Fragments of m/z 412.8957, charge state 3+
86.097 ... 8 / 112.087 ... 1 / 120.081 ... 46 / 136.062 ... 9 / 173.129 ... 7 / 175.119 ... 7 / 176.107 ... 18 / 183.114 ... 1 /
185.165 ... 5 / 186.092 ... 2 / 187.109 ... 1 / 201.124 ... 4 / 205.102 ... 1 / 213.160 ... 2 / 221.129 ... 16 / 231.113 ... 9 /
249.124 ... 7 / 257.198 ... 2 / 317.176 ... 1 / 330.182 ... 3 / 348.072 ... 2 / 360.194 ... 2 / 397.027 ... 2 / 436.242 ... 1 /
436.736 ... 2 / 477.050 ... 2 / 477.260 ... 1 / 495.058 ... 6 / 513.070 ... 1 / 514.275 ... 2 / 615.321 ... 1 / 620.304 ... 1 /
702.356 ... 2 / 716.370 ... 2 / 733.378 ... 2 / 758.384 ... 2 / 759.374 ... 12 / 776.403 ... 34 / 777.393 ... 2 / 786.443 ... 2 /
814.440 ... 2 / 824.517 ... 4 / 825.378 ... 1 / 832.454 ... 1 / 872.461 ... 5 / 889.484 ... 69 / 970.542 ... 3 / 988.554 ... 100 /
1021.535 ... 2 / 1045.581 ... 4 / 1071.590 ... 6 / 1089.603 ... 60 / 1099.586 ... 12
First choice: FTVLGSTARER
Estimated probability: 0.99
Modified residues: none
Formula: C53H89N17O17
Monoisotopic mass: 1235.6622 Da
Precursor error: +2.5 ppm
Explained intensity: 83%
Taxon: Homo sapiens
Neutral mass: 1235.665 Da
Residues whose order the peaks leave open: S6-E10
Ions assigned: L/I immonium (86.097) | R-NH3 immonium (112.087) | F immonium (120.081) | int(TV-CO) (173.129) | y1 (175.119) | int(TV-H2O) (183.114) | int(VL-CO) (185.165) | int(TV) (201.124) | int(VL) (213.160) | a2 (221.129) | b2-H2O (231.113) | b2 (249.124) | b3-H2O (330.182) | y6^2 (360.194) | y8-H2O^2 (436.242) | y8-NH3^2 (436.736) | y4-NH3 (514.275) | y5-NH3 (615.321) | y6-NH3 (702.356) | y7-NH3 (759.374) | y7 (776.403) | y8-NH3 (872.461) | y8 (889.484) | y9-H2O (970.542) | y9 (988.554) | y10-H2O (1071.590) | y10 (1089.603)

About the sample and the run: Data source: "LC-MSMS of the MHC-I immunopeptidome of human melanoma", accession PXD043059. The sample was sourced from Homo sapiens. Conditions of this sample: extract: MHC class I immunoprecipitated peptides. No enzymatic digestion preceded the measurement of these peptides. Which instrument? orbitrap.